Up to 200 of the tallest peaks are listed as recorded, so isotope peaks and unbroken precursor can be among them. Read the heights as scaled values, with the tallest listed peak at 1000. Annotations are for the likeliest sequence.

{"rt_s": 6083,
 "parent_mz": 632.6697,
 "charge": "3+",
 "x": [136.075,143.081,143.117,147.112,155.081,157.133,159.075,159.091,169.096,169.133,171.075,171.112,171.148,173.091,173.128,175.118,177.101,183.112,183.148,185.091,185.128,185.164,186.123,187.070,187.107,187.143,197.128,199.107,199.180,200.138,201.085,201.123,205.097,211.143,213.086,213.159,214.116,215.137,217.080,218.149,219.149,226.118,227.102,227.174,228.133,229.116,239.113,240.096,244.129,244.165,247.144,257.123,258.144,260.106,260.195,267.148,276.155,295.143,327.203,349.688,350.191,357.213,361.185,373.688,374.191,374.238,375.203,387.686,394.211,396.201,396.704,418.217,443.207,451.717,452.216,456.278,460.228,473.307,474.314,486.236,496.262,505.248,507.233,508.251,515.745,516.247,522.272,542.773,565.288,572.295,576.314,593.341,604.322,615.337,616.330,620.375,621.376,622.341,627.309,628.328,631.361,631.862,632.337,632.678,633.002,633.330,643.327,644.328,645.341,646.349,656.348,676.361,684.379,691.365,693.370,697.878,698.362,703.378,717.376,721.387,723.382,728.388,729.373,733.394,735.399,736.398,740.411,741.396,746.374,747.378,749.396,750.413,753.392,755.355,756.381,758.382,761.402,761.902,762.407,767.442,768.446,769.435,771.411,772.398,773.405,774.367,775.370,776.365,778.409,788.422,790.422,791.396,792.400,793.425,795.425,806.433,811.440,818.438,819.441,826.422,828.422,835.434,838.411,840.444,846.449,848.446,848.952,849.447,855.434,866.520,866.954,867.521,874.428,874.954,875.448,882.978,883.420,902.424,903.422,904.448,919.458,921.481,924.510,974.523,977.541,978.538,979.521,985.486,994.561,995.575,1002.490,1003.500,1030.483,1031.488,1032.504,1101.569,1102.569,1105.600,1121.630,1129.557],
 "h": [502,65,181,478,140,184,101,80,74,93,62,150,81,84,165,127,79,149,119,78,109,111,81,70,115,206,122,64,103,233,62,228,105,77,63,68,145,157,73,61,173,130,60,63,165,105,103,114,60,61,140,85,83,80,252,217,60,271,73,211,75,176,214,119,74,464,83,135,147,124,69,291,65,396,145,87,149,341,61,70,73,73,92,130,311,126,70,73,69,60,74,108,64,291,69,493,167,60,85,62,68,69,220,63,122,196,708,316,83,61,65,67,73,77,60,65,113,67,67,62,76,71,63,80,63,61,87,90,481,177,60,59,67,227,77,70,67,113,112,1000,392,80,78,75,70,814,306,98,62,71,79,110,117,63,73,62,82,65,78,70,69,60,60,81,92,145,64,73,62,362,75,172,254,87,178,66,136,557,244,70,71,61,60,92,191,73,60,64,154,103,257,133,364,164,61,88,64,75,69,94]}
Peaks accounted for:
767.442 → y6
774.367 → b8
643.327 → b7
902.424 → b9
620.375 → y5
746.374 → a8
147.112 → y1
374.238 → y3
451.717 → b9^2
768.446 → y6+i
1030.483 → b10
866.520 → y7
473.307 → y4
644.328 → b7+i
515.745 → b10^2
775.370 → b8+i
418.217 → b4
615.337 → a7
295.143 → FF internal
1002.490 → a10
874.428 → a9
260.195 → y2
903.422 → b9+i
200.138 → QV-28 internal
267.148 → FF-28 internal
361.185 → FVN internal
977.541 → y8-17
875.448 → b16^2
747.378 → a8+i
357.213 → y3-17
219.149 → VF-28 internal
867.521 → y7+i
621.376 → y5+i
228.133 → QV internal
1031.488 → b10+i
994.561 → y8
394.211 → VFF internal
214.116 → VN internal
452.216 → b9^2+i
155.081 → PG internal
247.144 → VF internal
387.686 → b8^2
1003.500 → a10+i
226.118 → PGA internal
508.251 → FFVN internal
516.247 → b10^2+i
205.097 → b2
1129.557 → b11
507.233 → b10-17^2
846.449 → y15^2
456.278 → y4-17
874.954 → y16^2
257.123 → QQ internal
375.203 → QVF internal
186.123 → VN-28 internal
260.106 → MQ internal
177.101 → a2
691.365 → y12^2
1105.600 → y9-17
978.538 → y8-17+i
327.203 → VNL internal
522.272 → QVFF internal
443.207 → b9-17^2
474.314 → y4+i
572.295 → b6
750.413 → y6-17
Peptide: FGGRPGAMQQVFFVNLK (confidence 99%)
Modifications: none
Monoisotopic mass: 1894.9876 Da
Precursor mass error: -0.2 ppm
Explained intensity: 55%
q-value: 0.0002
Stretches of unproven order: G3-R4

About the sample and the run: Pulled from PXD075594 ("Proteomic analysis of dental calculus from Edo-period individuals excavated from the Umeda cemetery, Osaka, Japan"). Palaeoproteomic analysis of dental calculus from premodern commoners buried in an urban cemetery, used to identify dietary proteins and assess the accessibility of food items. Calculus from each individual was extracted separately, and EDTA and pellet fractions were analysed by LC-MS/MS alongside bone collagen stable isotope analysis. Sample details: organism: Homo sapiens; material: dental calculus (archaeological). Protein cleavage by trypsin. MS instrument: Q Exactive Plus | fragmentation: HCD.